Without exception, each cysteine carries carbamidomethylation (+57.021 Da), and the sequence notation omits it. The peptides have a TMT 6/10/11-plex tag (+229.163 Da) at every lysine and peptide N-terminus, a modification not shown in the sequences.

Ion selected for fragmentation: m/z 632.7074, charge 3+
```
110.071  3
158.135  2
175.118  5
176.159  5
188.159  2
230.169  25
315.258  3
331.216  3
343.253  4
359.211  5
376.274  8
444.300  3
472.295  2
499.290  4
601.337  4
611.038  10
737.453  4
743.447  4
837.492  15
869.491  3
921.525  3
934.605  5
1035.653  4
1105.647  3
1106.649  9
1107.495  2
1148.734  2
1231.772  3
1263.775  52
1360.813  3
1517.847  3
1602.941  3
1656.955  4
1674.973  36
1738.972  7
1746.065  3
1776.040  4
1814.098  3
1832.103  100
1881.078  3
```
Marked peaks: 376.274 y1 +K | 934.605 y4 +SNK | 1035.653 y5 +T | 1148.734 y6 +I | 359.211 b1 +E | 472.295 b2 +L | 601.337 b3 +E | 1231.772 y7-CH4SO | 1360.813 y8-CH4SO | 331.216 a1 | 444.300 a2 | 230.169 intact tag
Candidate sequences:
#1 ELEM(ox)ITSNKK | 90%
Molecular formula: C74[13C]12H149N16[15N]3O25S
Error: -0.1 ppm
Matched intensity: 19%
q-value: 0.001

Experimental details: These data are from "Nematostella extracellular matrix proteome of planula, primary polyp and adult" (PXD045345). The sample was taken from Nematostella vectensis. Conditions of this sample: material: decellularized mesoglea (extracellular matrix). The sample was digested using trypsin. What were the spectra measured on? Q Exactive.